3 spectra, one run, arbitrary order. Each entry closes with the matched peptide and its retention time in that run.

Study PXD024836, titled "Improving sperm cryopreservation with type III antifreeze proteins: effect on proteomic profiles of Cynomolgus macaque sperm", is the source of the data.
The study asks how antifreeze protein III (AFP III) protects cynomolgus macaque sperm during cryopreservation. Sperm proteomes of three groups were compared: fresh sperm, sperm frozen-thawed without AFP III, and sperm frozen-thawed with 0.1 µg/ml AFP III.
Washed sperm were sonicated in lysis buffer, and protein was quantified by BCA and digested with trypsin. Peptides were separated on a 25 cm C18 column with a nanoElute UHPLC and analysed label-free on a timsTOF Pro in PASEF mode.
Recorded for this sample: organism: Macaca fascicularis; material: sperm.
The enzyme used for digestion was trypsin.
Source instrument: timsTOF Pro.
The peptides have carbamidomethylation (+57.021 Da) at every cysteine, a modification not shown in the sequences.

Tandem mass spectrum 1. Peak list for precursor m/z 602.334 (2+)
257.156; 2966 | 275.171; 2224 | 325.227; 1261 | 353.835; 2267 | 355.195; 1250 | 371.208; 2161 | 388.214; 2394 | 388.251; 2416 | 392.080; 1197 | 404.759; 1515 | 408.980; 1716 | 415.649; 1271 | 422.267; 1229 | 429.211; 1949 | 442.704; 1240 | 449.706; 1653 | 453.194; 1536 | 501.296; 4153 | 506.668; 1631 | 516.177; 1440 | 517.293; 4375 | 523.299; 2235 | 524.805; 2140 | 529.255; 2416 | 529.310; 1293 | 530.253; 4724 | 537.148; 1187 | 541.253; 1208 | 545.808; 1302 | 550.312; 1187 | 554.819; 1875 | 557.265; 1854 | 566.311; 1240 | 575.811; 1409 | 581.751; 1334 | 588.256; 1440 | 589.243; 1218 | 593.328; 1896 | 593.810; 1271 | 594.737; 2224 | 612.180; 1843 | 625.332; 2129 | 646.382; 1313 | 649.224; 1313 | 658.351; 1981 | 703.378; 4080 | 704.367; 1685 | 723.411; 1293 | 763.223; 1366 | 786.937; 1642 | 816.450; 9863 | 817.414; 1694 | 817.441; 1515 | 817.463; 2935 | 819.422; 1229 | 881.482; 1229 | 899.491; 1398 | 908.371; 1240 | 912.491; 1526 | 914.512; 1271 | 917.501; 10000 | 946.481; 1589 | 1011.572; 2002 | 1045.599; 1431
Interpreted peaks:
- y2, 275.17
- y3, 388.25
- y4, 517.29
- y5, 703.38
- y6, 816.45
- y7, 917.50
- y8, 1045.60
- y8(2+), 523.30
- b4, 388.21
- b5, 501.30
- y2-H2O, 257.16
- y7-H2O, 899.49
- y9-NH3(2+), 550.31
- parent-H2O(2+), 593.33
- int LWE, 429.21
- int KTLW, 529.31
- int TLWE, 530.25
- int WEIQ, 557.27
Rank 1: SAKTLWEIQK - 0.99
Eluted at 32.7 min

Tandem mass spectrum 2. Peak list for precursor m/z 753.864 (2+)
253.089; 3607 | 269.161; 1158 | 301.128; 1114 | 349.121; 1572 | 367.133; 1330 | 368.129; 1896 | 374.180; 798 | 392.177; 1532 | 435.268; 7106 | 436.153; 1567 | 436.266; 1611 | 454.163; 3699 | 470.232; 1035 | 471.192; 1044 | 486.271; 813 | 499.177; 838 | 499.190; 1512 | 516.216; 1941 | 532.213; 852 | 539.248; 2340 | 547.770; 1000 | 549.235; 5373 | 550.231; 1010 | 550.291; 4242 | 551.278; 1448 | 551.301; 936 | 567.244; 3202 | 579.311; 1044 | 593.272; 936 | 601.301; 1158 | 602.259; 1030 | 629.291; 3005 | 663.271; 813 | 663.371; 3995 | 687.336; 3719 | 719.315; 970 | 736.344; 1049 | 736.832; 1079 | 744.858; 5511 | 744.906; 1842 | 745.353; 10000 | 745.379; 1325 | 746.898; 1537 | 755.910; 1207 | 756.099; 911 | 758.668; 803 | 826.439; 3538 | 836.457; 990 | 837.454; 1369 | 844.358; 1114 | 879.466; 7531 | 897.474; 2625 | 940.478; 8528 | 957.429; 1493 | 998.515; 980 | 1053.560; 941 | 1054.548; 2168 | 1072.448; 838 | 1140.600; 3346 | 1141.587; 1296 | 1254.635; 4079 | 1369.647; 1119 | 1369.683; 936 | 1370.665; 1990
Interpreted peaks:
- y3, 435.27
- y4, 550.29
- y5, 663.37
- y6, 826.44
- y7, 940.48
- y8, 1053.56
- y9, 1140.60
- y10, 1254.64
- y11, 1369.68
- b2, 253.09
- b3, 367.13
- b4, 454.16
- b5, 567.24
- b7, 844.36
- b8, 957.43
- b9, 1072.45
- b3-H2O, 349.12
- b4-H2O, 436.15
- b5-H2O, 549.24
- b6-H2O, 663.27
- a5, 539.25
- parent-H2O(2+), 744.86
- parent-NH3(2+), 745.35
- int YLD, 392.18
Rank 1: HDNSINYLDFLR - 0.99
Eluted at 53.8 min

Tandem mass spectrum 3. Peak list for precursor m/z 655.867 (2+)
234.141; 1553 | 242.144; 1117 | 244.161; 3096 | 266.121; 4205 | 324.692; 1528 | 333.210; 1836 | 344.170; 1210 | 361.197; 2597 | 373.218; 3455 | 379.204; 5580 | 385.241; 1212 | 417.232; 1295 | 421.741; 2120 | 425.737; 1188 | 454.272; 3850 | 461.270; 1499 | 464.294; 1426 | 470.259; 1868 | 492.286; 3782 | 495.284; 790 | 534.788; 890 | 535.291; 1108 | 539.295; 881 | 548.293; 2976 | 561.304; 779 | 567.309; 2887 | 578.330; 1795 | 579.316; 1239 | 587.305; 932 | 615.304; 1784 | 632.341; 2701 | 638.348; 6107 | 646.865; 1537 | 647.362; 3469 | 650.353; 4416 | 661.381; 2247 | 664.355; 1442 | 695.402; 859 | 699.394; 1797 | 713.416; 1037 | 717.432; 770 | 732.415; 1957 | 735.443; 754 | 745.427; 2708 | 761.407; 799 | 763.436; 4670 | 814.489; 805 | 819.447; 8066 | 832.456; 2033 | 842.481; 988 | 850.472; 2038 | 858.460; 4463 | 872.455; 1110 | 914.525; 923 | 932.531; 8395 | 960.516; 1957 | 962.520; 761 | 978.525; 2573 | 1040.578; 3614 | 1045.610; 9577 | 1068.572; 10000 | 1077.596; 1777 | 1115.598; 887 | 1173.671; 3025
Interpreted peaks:
- y2, 234.14
- y3, 333.21
- y4, 461.27
- y5, 548.29
- y6, 661.38
- y7, 732.42
- y8, 819.45
- y9, 932.53
- y10, 1045.61
- y11, 1173.67
- b2, 266.12
- b3, 379.20
- b4, 492.29
- b5, 579.32
- b6, 650.35
- b7, 763.44
- b8, 850.47
- b8(2+), 425.74
- b9, 978.53
- b10, 1077.60
- b10(2+), 539.30
- y9-H2O, 914.53
- y11-H2O(2+), 578.33
- b3-H2O, 361.20
- b5-H2O, 561.30
- b6-H2O, 632.34
- b7-H2O, 745.43
- b7-H2O(2+), 373.22
- b8-H2O, 832.46
- b9-H2O, 960.52
- a4, 464.29
- a7, 735.44
- parent-H2O(2+), 646.87
- int ILSA, 385.24
Rank 1: HQILSALSQVSK - 0.99
Eluted at 23.7 min